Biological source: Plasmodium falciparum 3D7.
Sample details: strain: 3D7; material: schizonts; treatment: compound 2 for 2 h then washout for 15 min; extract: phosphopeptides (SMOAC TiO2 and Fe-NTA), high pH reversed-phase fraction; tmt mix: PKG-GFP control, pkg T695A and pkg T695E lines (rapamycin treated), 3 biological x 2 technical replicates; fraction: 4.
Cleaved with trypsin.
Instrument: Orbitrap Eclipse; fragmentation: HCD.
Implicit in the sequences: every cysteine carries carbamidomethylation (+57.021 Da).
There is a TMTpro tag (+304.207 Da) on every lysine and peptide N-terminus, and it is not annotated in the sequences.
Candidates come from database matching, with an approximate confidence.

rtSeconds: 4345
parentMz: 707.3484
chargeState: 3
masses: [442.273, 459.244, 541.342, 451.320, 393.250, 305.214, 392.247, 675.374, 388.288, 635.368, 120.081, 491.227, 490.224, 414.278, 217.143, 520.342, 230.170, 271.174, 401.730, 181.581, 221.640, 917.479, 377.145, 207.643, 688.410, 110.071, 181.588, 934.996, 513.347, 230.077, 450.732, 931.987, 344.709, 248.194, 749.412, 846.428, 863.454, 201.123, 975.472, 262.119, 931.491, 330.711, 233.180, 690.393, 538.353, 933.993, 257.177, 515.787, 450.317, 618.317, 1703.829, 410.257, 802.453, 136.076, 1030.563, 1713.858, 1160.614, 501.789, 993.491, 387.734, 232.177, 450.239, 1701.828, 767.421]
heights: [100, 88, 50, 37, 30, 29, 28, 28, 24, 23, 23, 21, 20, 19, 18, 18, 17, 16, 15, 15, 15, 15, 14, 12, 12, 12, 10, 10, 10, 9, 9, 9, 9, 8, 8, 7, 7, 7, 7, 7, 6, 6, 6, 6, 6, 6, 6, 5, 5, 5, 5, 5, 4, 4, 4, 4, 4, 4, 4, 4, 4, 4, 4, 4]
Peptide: HVFNDLENNDS[Phospho]K
P(correct): 0.99
Other contenders: n/a
Mods: phosphorylation on S11
Monoisotopic mass: 2119.0232 Da
Precursor error: +0.1 ppm
Explained intensity: 61%
Protein: Major facilitator superfamily-related transporter, putative (PF3D7_1129900, Q8II64)
Stretches of unproven order: E7-D10
Fragment matches:
  442.273 b1
  459.244 b5^2+
  541.342 b2
  451.320 y1
  305.214 cleaved tag
  635.368 y3-H3PO4
  120.081 imm. F
  414.278 a1
  520.342 y2-H3PO4
  271.174 b2^2+
  401.730 b4^2+
  221.640 b1^2+
  917.479 b5
  377.145 int FND
  688.410 b3
  110.071 imm. H
  513.347 a2
  230.077 int ND
  450.732 b5-NH3^2+
  344.709 b3^2+
  749.412 y4-H3PO4
  863.454 y5-H3PO4
  262.119 int FN
  515.787 b6^2+
  618.317 y2
  802.453 b4
  1030.563 b6
  450.239 b5-H2O^2+